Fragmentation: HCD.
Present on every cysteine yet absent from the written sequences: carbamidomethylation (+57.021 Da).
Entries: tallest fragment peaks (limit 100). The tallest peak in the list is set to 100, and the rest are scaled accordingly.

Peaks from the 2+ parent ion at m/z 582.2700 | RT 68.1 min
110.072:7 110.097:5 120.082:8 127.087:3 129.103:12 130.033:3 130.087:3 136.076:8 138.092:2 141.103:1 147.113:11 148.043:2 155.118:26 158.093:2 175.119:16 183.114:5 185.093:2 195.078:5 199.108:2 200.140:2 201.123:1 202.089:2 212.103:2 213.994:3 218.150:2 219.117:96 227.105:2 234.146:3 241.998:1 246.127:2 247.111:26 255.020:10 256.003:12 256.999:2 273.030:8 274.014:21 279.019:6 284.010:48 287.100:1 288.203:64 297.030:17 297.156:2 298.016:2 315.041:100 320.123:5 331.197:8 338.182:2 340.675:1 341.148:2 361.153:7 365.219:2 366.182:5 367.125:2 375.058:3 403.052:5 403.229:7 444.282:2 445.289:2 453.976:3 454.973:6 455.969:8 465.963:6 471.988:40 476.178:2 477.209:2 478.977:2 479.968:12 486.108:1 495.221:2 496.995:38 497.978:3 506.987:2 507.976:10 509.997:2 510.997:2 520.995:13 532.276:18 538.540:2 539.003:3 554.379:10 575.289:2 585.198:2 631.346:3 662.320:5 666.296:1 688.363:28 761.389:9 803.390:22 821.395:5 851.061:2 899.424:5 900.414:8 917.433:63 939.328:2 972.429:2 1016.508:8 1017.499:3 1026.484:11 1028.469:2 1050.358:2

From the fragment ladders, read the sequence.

The neutral mass is 1162.525 Da for the 2+ precursor at m/z 582.2700.

y series | from C-terminus | start H2O + H+ (19.018):
y1 175.119: +156.101 = R
y2 288.203: +113.084 = L/I
y3 403.229: +115.026 = D
y4 532.276: +129.047 = E
y5 631.346: +99.070 = V
y6 688.363: +57.017 = G
y7 803.390: +115.027 = D
y8 917.433: +114.043 = N
y9 1016.508: +99.075 = V
Last y ion to whole peptide (MH+): 147.02 = M(+15.99)

b series | from N-terminus | start H+ (1.007):
b2 247.111: +246.104 = possibly M(+15.99) + V (order not shown)
b3 361.153: +114.042 = N
b4 476.178: +115.025 = D

The peptide comes out as M(ox)VNDGVEDLR, calculated mass 1162.529 Da. Caveat: nothing in these steps tells L from I.

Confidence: high
Peak labels:
- 158.093: y1-NH3
- 175.119: y1
- 183.114: b2-CH4SO
- 219.117: a2
- 247.111: b2
- 287.100: int NDG
- 288.203: y2
- 297.156: b3-CH4SO
- 361.153: b3
- 403.229: y3
- 476.178: b4
- 532.276: y4
- 631.346: y5
- 688.363: y6
- 803.390: y7
- 899.424: y8-H2O
- 900.414: y8-NH3
- 917.433: y8
- 1016.508: y9